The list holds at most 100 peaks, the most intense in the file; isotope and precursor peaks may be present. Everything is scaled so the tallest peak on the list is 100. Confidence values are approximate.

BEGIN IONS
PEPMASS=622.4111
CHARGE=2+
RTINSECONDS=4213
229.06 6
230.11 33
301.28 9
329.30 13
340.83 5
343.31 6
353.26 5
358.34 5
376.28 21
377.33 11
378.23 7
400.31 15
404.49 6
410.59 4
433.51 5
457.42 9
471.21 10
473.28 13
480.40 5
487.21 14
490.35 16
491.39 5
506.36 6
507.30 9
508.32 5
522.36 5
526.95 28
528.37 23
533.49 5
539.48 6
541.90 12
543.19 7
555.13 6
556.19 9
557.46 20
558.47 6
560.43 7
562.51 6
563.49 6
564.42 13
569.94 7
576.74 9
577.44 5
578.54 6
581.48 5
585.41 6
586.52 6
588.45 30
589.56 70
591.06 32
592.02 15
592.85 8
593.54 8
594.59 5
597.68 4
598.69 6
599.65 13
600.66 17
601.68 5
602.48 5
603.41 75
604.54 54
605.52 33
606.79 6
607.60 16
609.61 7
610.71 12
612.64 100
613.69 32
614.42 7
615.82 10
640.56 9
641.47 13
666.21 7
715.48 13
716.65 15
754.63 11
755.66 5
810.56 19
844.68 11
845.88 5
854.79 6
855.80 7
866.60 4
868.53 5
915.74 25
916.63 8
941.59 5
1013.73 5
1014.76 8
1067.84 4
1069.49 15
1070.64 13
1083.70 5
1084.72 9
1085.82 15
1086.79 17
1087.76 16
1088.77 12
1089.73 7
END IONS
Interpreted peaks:
ion	m/z
y1 +K[TMT6plex]	376.28
y2 +N	490.35
y3 +L	603.41
y4 +I	716.65
y5 +Q	844.68
y6 +A	915.74
b1 +[TMT6plex]-V	329.30
b2 +A	400.31
b3 +Q	528.37
b4 +I	641.47
b5 +L	754.63
b6 +N	868.53
y1-H2O	358.34
y2-NH3	473.28
y3-H2O	585.41
a1	301.28
y2 isotope	491.39
b5 isotope	755.66
y6 isotope	916.63
Suggested sequence: [TMT6plex]-VAQILNK[TMT6plex]
Match probability: 99%
Could also be: nothing close
Chemical formula: C51[13C]8H104N12[15N]2O14
Monoisotopic mass: 1242.8066 Da
Error: +0.9 ppm
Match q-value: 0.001
Neutral mass: 1242.808 Da

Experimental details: Derived from Synechococcus elongatus PCC 7942 = FACHB-805. Conditions of this sample: strain: PCC 7942; time: dusk; extract: soluble supernatant fraction. The peptides result from digestion with trypsin. Measured on Orbitrap Fusion Lumos (CID). MS2 resolution: low (0.5 m/z tolerance).